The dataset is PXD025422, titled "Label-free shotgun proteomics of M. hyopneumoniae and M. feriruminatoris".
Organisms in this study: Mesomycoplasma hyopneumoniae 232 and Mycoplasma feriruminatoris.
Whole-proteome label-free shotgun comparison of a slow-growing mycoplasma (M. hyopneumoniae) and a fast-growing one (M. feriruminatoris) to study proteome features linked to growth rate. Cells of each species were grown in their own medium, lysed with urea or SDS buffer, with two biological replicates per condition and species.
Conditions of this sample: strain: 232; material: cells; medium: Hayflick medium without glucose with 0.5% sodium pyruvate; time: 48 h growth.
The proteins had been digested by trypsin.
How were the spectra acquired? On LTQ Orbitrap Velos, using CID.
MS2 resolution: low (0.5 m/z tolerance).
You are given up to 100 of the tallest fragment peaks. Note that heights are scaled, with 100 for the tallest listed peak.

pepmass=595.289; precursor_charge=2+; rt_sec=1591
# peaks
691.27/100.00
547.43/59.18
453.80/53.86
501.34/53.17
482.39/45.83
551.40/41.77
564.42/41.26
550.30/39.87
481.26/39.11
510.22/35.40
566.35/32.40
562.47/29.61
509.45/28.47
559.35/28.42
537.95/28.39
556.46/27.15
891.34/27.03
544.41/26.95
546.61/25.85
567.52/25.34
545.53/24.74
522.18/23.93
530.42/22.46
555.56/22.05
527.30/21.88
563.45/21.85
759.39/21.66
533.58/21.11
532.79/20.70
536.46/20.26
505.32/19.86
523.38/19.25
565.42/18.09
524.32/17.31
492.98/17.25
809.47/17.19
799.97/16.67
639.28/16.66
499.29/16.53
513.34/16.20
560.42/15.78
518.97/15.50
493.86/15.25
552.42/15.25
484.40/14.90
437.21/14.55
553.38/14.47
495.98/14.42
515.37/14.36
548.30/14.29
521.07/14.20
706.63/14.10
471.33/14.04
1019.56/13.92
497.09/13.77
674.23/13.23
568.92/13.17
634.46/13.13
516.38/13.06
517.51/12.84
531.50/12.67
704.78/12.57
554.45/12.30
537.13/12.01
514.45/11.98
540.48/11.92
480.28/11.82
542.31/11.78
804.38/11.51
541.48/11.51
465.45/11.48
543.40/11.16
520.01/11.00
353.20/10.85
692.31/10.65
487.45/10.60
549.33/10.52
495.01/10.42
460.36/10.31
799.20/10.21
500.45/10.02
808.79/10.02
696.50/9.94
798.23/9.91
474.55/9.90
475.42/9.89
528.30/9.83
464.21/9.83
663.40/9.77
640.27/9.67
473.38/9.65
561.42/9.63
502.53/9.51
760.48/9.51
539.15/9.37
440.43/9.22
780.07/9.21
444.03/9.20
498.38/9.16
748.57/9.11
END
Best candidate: AVQSLGEENN[Deamidated]K
Match probability: 60%
Next best: AVQSLGEEN[Deamidated]NK [35%]
From protein: DUF1410 domain-containing protein (mhp447, Q600K8)
Residues: 3562-3572
Precursor neutral mass: 1188.563 Da
Peak assignments, taking the likeliest candidate:
505.32: y4
691.27: y6
804.38: y7
891.34: y8
1019.56: y9
510.22: y9(2+)
499.29: b5
481.26: b5-H2O
692.31: y6 13C